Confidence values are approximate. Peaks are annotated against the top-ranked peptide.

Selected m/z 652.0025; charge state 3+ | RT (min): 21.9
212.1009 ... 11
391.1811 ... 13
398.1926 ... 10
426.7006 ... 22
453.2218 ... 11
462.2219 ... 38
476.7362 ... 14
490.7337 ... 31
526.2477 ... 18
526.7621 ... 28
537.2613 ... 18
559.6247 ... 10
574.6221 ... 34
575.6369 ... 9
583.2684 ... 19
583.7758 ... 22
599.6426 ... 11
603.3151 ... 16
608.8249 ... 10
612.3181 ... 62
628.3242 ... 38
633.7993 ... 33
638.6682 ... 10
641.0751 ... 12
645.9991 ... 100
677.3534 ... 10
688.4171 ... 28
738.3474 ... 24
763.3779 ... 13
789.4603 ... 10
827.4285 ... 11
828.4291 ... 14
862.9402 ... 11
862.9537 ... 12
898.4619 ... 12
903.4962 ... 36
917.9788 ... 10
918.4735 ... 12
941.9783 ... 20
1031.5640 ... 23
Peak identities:
- y5, 688.4171
- y6 +T, 789.4603
- y7 +N, 903.4962
- y9 +GA, 1031.5640
- y12++ +GGA, 608.8249
- y13++ +H, 677.3534
- y15++ +GD, 763.3779
- y16++ +K, 827.4285
- y17++ +A, 862.9402
- y18++ +A, 898.4619
- y19++ +S, 941.9783
- y19+++, 628.3242
- b8, 738.3474
- b9++ +G, 398.1926
- b10++ +G, 426.7006
- b11++ +A, 462.2219
- b12++ +G, 490.7337
- b13++ +A, 526.2477
- b14++ +N, 583.2684
- b15++ +T, 633.7993
- b19++, 917.9788
- b3-H2O, 212.1009
- b11-H2O++, 453.2218
- precursor-H2O+++, 645.9991
- b19++ 13C, 918.4735
Top candidate: ASAAKGDHGGAGANTWRLLT (0.99)
Mods: none
Molecular formula: C83H132N28O27
Calculated monoisotopic mass: 1952.9817 Da
Precursor error: +2.0 ppm
Intensity explained: 66%
Cleavages seen: 15 of 19
Observed mass: 1952.986 Da
Stretches of unproven order: G6-D7, W16-L19

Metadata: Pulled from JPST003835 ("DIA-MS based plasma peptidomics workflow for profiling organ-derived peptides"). Sample source (organism): Mus musculus. Sample details: material: muscle; extract: endogenous peptide extract. The peptides were measured without protease digestion. Note that the instrument was timsTOF HT.